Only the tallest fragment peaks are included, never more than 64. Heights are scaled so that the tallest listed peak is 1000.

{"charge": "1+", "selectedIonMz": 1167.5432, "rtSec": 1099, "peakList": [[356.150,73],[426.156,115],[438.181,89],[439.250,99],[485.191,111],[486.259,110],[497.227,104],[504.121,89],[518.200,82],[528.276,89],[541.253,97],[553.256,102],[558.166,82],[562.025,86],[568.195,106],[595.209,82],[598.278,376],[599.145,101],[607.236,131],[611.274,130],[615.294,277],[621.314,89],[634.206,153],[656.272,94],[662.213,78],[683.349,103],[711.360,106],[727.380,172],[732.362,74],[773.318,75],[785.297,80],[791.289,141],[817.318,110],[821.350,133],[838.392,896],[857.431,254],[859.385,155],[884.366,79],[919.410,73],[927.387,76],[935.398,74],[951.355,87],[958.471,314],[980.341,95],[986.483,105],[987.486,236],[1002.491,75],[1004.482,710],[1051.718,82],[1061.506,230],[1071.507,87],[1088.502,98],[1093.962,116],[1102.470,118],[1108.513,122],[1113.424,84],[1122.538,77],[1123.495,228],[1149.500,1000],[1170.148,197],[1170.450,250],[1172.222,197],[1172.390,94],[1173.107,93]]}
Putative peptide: LTDRELEEY
Reliability: very high
Modified residues: none
Molecular formula: C50H78N12O20
Monoisotopic mass: 1166.5455 Da
Error: -8.2 ppm
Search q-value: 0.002
Species: Homo sapiens
Neutral mass: 1166.536 Da
Stretches of unproven order: L1-D3, L6-E7
Ion assignments:
553.256 y4
838.392 y6 +RE
486.259 b4
615.294 b5 +E
857.431 b7 +LE
986.483 b8 +E
821.350 y6-NH3
935.398 y7-H2O
598.278 b5-NH3
711.360 b6-NH3
958.471 a8
1149.500 precursor-H2O
528.276 internal RELE

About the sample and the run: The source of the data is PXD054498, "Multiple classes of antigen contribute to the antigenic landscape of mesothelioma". Taxon: Homo sapiens. Conditions of this sample: material: pleural effusion cells; clinical group: epithelioid malignant pleural mesothelioma; extract: HLA class I peptides (W6/32 immunoprecipitation). The experiment did not involve protease digestion of the sample. Data acquired on Bruker Daltonics timsTOF series.